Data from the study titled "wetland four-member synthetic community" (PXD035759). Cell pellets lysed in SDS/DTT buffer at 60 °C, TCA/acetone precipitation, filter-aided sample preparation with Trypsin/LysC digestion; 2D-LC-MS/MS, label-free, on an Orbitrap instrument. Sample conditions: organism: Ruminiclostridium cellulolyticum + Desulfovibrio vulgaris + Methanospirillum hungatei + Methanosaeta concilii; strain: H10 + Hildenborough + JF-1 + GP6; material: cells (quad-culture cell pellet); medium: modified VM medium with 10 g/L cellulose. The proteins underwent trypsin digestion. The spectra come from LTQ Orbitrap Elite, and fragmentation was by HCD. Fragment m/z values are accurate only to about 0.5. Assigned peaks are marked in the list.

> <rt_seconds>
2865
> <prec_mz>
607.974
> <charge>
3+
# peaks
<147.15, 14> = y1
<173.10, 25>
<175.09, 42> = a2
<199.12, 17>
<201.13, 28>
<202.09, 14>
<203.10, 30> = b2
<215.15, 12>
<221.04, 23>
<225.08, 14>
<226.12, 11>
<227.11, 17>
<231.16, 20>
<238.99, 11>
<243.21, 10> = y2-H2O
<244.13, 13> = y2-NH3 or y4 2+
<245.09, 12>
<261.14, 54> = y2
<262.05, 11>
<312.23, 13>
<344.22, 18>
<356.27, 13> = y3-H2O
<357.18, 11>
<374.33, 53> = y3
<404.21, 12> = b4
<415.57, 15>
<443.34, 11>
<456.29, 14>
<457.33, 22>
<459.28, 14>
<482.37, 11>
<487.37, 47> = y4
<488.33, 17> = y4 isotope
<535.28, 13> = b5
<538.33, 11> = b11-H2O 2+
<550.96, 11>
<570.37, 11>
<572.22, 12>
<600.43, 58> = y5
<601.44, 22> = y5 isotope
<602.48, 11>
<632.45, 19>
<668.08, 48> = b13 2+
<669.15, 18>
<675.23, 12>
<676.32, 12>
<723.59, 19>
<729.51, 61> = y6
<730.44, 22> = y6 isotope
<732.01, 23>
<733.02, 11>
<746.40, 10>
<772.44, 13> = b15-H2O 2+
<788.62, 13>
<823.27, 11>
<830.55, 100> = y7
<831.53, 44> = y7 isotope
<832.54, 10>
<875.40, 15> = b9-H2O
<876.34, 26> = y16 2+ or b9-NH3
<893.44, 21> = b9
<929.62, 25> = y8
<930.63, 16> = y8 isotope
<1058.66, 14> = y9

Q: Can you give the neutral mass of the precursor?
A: Neutral mass = 3 × (m/z − 1.00728) = 1820.900 Da.

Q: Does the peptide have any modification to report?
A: No, there is none to report.

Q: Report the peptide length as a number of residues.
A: It contains 17 residues.

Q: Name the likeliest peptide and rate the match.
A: AMSNMGTAEVTEILINK 99%

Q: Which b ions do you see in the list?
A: b2, b4, b5, b9 and b13.